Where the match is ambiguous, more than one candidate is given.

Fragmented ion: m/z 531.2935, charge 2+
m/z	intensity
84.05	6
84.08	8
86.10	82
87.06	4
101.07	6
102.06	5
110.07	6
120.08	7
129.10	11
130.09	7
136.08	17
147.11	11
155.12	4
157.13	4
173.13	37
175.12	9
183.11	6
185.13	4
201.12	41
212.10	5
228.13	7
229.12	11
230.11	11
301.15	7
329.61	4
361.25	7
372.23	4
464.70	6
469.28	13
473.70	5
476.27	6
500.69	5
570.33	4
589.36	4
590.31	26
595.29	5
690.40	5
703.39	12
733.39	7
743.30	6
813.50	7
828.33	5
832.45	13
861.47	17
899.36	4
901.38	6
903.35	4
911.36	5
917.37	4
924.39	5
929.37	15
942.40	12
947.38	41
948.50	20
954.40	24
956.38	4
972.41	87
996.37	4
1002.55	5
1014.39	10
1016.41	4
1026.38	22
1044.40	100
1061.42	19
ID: LSGNTLDTLK
Est. probability: 99%
Lower-ranked matches: -
Modified residues: none | Molecular formula: C45H80N12O17 | Theoretical neutral mass: 1060.5764 Da | Precursor error: -3.8 ppm | Matched intensity: 30% | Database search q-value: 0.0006 | Protein match: Tricalbin (SMACR_02980, A0A8S8ZX74) | Protein positions: 1023-1032
What each peak is:
| m/z | ion |
|---|---|
| 147.11 | y1 |
| 361.25 | y3 |
| 476.27 | y4 |
| 589.36 | y5 |
| 690.40 | y6 |
| 861.47 | y8 |
| 948.50 | y9 |
| 201.12 | b2 |
| 129.10 | y1-H2O |
| 130.09 | y1-NH3 |
| 183.11 | b2-H2O |
| 173.13 | a2 |
| 84.08 | K-NH3 immonium |
| 86.10 | L/I immonium |
| 87.06 | N immonium |

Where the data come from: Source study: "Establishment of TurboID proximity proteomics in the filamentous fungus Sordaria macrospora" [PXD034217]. The analysed material came from Sordaria macrospora. Experimental condition: material: mycelium; medium: Sordaria Westergaard's medium with 50 nM biotin and 40 mg/L arginine; time: 4 days growth; treatment: biotin boost 10 µM, 30 min; extract: biotin affinity purification (Strep-Tactin). Enzymatic digestion was performed using trypsin. Which instrument? Q Exactive HF. The software merged each recognised isotope cluster into one peak at charge 1.